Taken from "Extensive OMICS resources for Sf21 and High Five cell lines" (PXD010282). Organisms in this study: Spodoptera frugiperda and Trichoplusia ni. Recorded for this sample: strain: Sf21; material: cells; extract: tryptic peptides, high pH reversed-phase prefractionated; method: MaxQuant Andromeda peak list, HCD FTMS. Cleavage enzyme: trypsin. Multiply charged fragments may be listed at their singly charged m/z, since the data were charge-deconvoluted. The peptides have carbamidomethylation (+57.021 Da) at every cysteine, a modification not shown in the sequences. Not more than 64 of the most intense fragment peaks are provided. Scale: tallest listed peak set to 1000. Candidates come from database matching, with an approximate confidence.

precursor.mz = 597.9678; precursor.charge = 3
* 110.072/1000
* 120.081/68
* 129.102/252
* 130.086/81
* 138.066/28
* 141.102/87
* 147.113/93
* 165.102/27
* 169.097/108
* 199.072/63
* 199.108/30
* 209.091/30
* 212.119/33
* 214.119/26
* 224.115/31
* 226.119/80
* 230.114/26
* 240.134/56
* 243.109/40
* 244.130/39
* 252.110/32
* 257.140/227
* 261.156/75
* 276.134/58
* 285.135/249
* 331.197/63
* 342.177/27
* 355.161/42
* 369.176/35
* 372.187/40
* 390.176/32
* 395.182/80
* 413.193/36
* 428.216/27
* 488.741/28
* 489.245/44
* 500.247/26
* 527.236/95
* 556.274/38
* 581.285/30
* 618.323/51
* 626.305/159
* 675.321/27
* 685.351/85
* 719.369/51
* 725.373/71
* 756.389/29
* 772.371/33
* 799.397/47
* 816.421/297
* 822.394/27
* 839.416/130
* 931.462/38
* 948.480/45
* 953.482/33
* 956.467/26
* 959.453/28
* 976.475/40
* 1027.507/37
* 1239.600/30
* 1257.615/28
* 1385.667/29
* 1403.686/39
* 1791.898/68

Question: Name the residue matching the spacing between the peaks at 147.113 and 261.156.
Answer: Difference 114.043, in line with asparagine (N) (residue mass 114.043).

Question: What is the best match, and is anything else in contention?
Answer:
  HFQNVVNHPTTQQNK | 0.99

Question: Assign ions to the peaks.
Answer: H immonium = 110.072, F immonium = 120.081, y1-H2O = 129.102, y1-NH3 = 130.086, y1 = 147.113, internal PT = 199.108, internal NV = 214.119, internal NH-CO = 224.115, internal TQ = 230.114, internal QN = 243.109, y2-NH3 = 244.130, internal NH = 252.110, a2 = 257.140, y2 = 261.156, internal FQ = 276.134, b2 = 285.135, internal QNV = 342.177, y3-NH3 = 372.187, internal FQN = 390.176, b3-H2O = 395.182, b3 = 413.193, internal PTTQ = 428.216, b8^2 = 488.741, internal FQNV = 489.245, y4-NH3 = 500.247, b4 = 527.236, internal PTTQQ = 556.274, y5 = 618.323, b5 = 626.305, y6 = 719.369, b6 = 725.373, y7-NH3 = 799.397, y7 = 816.421, b7-NH3 = 822.394, b7 = 839.416, a8 = 948.480, y8 = 953.482, b8-NH3 = 959.453, b8 = 976.475, b11-H2O = 1257.615, b12-H2O = 1385.667, b12 = 1403.686, prec = 1791.898

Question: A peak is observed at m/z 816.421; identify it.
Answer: m/z: 816.421 | Ion: y7 | Description: the last 7 residues (PTTQQNK), charge 1+

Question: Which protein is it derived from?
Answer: SFRICE_014130 (LOC118280960, A0A2H1WE80, Spodoptera frugiperda), residues 21 to 35.

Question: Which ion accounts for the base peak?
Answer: Ion: H immonium. m/z: 110.072. Corresponds to the immonium ion of histidine.

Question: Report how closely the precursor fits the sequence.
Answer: Against the calculated m/z of 597.9677, the error is +0.2 ppm.